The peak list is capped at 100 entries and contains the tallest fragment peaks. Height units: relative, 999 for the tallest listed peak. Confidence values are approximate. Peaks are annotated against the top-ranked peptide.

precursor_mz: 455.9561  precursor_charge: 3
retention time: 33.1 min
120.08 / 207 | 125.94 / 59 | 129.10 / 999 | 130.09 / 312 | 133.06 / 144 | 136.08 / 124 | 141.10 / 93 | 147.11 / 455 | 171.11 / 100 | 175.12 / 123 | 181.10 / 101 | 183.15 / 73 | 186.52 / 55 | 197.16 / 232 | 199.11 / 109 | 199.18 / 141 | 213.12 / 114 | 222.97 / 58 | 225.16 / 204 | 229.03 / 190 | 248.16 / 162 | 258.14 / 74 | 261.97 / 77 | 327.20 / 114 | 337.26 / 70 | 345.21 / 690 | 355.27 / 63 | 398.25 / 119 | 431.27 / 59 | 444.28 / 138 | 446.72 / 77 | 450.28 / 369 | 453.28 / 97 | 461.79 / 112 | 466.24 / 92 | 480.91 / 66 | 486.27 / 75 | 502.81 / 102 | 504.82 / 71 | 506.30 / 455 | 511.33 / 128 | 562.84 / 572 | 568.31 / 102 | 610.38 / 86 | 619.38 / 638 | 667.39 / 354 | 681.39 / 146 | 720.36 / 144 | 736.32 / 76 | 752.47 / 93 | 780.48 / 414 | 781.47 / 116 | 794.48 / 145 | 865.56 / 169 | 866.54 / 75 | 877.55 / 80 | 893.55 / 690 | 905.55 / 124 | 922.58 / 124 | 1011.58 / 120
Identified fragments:
129.10,y1-H2O+
130.09,y1-NH3+
147.11,y1+
171.11,internal-PT-CO
181.10,internal-PT-H2O
199.11,internal-PT
225.16,b2-NH3+
248.16,y2+
327.20,y3-H2O+
337.26,b3-H2O+
345.21,y3+
355.27,b3+
444.28,y4+
450.28,parent-NH3+++
453.28,b8-NH3++
461.79,b8++
502.81,b9-NH3++
506.30,y9++
511.33,b9++
562.84,y10++
568.31,internal-PRNTV
610.38,b11++
619.38,y11++
667.39,internal-PRNTVV
905.55,b8-NH3+
922.58,b8+
1011.58,y9+
Proposed sequence: KLIPRNTVVPTK, almost certain
Modified residues: none
Chemical formula: C62H112N18O16
Monoisotopic mass: 1364.8504 Da
Error: -2.9 ppm
Matched intensity: 61%
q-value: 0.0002
From protein: Endoplasmic reticulum chaperone BiP (HSPA5, P11021)
Observed mass: 1364.846 Da
Stretches of unproven order: P4-V8

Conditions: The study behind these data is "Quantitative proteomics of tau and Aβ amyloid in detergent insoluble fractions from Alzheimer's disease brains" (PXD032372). Sample from Homo sapiens. The sample: material: frontal cortex; clinical group: Alzheimer's disease. Enzyme used for proteolysis: Lys-N. These are HCD spectra acquired on Orbitrap Eclipse.